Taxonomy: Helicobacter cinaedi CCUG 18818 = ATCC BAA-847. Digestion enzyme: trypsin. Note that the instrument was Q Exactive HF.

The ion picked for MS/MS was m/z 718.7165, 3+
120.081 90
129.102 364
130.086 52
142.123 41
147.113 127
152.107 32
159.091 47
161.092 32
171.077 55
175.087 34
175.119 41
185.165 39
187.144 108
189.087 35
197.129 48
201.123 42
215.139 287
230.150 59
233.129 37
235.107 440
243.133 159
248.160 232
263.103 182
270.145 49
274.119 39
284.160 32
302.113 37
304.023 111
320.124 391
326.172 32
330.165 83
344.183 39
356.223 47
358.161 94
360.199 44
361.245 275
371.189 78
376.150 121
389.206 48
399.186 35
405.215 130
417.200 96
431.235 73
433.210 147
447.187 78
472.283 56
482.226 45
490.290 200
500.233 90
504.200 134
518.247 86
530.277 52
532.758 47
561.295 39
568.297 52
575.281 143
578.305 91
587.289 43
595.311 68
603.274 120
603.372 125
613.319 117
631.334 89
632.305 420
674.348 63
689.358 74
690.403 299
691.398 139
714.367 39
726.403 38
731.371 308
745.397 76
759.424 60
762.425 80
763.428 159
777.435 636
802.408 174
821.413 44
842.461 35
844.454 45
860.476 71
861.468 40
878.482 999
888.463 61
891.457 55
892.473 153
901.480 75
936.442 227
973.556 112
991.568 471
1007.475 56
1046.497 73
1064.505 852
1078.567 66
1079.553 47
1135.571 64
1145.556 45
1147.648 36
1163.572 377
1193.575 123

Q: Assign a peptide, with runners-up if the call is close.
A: DFGIKPYDAGVLTSSLELTK
ID confidence: 99%
Other candidates: n/a

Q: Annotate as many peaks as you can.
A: {"120.081": "F immonium", "129.102": "y1-H2O", "130.086": "y1-NH3", "147.113": "y1", "161.092": "internal TS-CO", "171.077": "internal TS-H2O", "187.144": "internal LT-CO", "189.087": "internal TS", "197.129": "internal LT-H2O", "201.123": "internal SL", "215.139": "internal LT", "230.150": "y2-H2O", "235.107": "a2", "248.160": "y2", "263.103": "b2", "302.113": "b3-H2O", "320.124": "b3", "326.172": "internal ELT-H2O", "330.165": "internal SLE", "344.183": "internal ELT", "361.245": "y3", "376.150": "internal PYD", "389.206": "internal LTSS", "405.215": "a4", "417.200": "internal SSLE", "431.235": "y8-NH3^2+", "433.210": "b4", "447.187": "internal PYDA", "472.283": "y4-H2O", "490.290": "y4", "532.758": "b10^2+", "603.274": "internal PYDAGV", "603.372": "y5", "689.358": "b13^2+", "690.403": "y6", "759.424": "y7-H2O", "777.435": "y7", "821.413": "b7", "860.476": "y8-H2O", "861.468": "y16^2+", "878.482": "y8", "936.442": "b8", "973.556": "y9-H2O", "991.568": "y9", "1007.475": "b9", "1046.497": "b10-H2O", "1064.505": "b10", "1135.571": "a11", "1145.556": "b11-H2O", "1147.648": "y11", "1163.572": "b11"}
Likely co-fragmented peptide: LEDWEALFAGQR/2 at m/z 717.85, with y1 175.119, b2 243.133, b3 358.161, y3 360.199, y5 578.305, y7 762.425